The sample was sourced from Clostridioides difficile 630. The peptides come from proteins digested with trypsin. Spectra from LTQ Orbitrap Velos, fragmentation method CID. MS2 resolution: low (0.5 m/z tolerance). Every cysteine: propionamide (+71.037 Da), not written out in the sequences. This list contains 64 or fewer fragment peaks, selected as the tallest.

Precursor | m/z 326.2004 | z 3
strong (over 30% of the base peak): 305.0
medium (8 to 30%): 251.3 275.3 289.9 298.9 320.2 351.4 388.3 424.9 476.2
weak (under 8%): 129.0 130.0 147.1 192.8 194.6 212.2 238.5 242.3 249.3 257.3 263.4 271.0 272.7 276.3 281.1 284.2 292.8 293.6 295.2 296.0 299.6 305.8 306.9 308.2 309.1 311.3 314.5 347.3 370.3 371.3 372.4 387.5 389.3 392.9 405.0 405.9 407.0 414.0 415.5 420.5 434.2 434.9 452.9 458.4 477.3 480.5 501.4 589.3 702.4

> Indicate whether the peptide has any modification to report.
Yes, the following: oxidation on M1.

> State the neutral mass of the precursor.
Using (m/z − 1.00728) × 3, the mass is 975.579 Da.

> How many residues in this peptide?
8 residues in total.

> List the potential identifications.
M(ox)KAELIKK
Certainty: 99%

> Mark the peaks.
| m/z | ion |
|---|---|
| 147.1 | y1 |
| 275.3 | y2 |
| 388.3 | y3 |
| 501.4 | y4 |
| 251.3 | y4²⁺ |
| 351.4 | y6²⁺ |
| 415.5 | y7²⁺ |
| 476.2 | b4 |
| 589.3 | b5 |
| 295.2 | b5²⁺ |
| 320.2 | precursor-H2O³⁺ |
| 389.3 | y3+i |
| 477.3 | b4+i |

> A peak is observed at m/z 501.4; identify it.
Ion y4 is the peak at m/z 501.4: the last 4 residues (LIKK), charge 1+.

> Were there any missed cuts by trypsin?
Cleavage did not occur after K2 and K7; the total is 2.

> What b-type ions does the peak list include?
b4 and b5.

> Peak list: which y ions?
y1, y2, y3, y4, y6 and y7.